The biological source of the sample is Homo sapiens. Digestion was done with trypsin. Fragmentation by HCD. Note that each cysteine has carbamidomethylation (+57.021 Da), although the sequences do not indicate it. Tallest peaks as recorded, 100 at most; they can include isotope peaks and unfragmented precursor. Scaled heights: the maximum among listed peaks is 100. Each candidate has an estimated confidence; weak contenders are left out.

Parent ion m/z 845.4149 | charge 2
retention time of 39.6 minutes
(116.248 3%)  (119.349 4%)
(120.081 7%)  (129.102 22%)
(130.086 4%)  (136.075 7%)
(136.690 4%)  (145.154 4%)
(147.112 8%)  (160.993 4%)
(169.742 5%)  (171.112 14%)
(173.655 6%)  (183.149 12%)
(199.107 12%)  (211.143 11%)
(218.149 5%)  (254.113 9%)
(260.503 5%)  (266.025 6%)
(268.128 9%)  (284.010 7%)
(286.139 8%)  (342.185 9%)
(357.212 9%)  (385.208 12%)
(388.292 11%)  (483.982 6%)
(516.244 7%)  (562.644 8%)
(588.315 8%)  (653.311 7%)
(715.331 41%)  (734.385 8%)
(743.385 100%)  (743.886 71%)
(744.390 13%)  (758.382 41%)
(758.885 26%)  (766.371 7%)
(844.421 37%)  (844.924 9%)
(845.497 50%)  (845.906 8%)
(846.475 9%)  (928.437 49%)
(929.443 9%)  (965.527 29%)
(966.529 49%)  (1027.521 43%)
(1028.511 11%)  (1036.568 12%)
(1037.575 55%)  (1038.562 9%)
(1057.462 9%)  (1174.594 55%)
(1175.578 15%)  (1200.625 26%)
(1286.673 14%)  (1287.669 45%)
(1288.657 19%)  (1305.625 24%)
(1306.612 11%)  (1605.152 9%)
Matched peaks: y1 = 147.11, y2 = 218.15, y7 = 715.33, y9 = 928.44, y10 = 1027.52, y11 = 1174.59, y12 = 1305.63, y12²⁺ = 653.31, y14²⁺ = 758.38, b4 = 385.21, b5 = 516.24, y1-H2O = 129.10, y1-NH3 = 130.09, b3-H2O = 254.11, a4 = 357.21, PLM internal = 342.19, PLMFV internal = 588.32, immonium F = 120.08, y14²⁺+i = 758.89, y9+i = 929.44
Top candidate: SSPLMFVNVSGSHEAK (99%)
Molecular formula: C73H116N20O24S; Calculated monoisotopic mass: 1688.8192 Da; Matched intensity: 34%; Backbone bonds with an ion: 8 of 15; Taxon: Homo sapiens; Neutral mass: 1688.815 Da